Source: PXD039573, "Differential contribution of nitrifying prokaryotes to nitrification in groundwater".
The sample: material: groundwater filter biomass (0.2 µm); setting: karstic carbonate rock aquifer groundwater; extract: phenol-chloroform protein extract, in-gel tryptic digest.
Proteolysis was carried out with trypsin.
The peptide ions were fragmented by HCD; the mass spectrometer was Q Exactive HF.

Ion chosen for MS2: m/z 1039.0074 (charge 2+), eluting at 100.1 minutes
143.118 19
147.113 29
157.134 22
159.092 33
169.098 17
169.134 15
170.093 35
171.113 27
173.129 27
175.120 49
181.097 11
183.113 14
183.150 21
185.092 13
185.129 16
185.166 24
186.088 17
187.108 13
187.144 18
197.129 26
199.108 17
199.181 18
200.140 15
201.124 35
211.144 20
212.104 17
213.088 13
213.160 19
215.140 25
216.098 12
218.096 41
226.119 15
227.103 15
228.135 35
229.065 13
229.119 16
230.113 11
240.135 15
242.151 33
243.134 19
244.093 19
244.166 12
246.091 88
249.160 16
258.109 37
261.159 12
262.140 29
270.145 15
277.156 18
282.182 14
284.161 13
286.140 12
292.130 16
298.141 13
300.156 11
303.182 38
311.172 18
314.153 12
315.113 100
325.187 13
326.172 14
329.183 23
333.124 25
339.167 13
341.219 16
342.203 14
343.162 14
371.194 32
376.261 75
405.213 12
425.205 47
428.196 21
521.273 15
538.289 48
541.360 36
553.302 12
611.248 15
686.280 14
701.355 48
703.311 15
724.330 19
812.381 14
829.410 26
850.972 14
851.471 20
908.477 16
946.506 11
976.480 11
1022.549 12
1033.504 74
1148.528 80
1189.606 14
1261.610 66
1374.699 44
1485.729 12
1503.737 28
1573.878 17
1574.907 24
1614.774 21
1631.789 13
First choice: NMSLQELIDGFQYLYDK
Certainty: 99%
Modified residues: none
Calculated monoisotopic mass: 2075.9874 Da
Error: +6.2 ppm
Share of listed intensity explained: 42%
Matched peaks: 147.113 (y1); 218.096 (a2); 229.065 (b2-NH3); 246.091 (b2); 262.140 (y2); 286.140 (int IDG); 311.172 (int SLQ-H2O); 315.113 (b3-H2O); 329.183 (int SLQ); 333.124 (b3); 342.203 (int LID); 371.194 (int LQE); 405.213 (int QYL); 425.205 (y3); 428.196 (b4-H2O); 538.289 (y4); 686.280 (b6-NH3); 701.355 (y5); 703.311 (b6); 812.381 (y6-NH3); 829.410 (y6); 976.480 (y7); 1033.504 (y8); 1148.528 (y9); 1261.610 (y10); 1374.699 (y11); 1485.729 (y12-H2O); 1503.737 (y12); 1614.774 (y13-NH3); 1631.789 (y13)